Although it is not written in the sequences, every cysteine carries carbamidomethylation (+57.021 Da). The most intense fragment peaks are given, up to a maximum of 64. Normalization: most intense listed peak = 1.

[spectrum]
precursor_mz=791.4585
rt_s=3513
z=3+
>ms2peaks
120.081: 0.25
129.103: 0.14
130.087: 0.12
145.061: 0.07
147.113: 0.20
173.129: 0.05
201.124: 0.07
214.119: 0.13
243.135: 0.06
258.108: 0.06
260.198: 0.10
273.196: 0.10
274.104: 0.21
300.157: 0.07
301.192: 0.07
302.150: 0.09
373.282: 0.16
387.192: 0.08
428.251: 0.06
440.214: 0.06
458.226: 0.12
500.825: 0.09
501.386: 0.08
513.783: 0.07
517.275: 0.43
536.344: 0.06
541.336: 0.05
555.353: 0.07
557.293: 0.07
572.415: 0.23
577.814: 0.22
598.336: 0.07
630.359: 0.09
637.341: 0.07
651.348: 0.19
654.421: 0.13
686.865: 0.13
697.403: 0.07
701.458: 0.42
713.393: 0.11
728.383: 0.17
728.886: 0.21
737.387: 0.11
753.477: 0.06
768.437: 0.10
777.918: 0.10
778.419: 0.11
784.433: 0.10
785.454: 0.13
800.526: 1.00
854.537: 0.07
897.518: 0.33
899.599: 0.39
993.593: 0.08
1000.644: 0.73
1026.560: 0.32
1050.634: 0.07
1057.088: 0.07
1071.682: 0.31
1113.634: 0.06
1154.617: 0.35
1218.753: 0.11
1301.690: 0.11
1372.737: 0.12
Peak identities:
mz,ion
800.53,y7
1000.64,y9
701.46,y6
899.60,y8
1154.62,b11
897.52,b9
1026.56,b10
1071.68,y10
120.08,imm. F
572.42,y5
577.81,b11^2+
728.89,b14-H2O^2+ M+1
274.10,b3
147.11,y1
651.35,b12^2+
728.38,b14-H2O^2+
373.28,y3
129.10,y1-H2O
686.87,b13^2+
785.45,prec-H2O^3+
130.09,y1-NH3
458.23,b5
1372.74,b13
737.39,b14^2+
1301.69,b12
1218.75,y11
778.42,b15-NH3^2+
713.39,b7
260.20,y2
784.43,b8
777.92,b15-H2O^2+
500.83,y9^2+
993.59,y18^2+
387.19,b4
300.16,int(GEL)
513.78,b10^2+
145.06,b2
201.12,int(TV)
1057.09,b20^2+
557.29,b6
243.14,int(EL)
1113.63,b21^2+
536.34,y10^2+
440.21,b5-H2O
258.11,int(EQ)
428.25,int(VEAK)
173.13,int(TV-CO)
Peptide: SGELAVRALEQFATVVEAKLIK (firm)
PTMs: none
Precursor error: +2.6 ppm
From protein: Very long-chain specific acyl-CoA dehydrogenase, mitochondrial (ACADVL, P49748)
Measured neutral mass: 2371.354 Da
Residues whose order the peaks leave open: S1-G2, A18-K19

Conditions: Taxon: Homo sapiens. Protein cleavage by trypsin. Note that fragmentation was by HCD.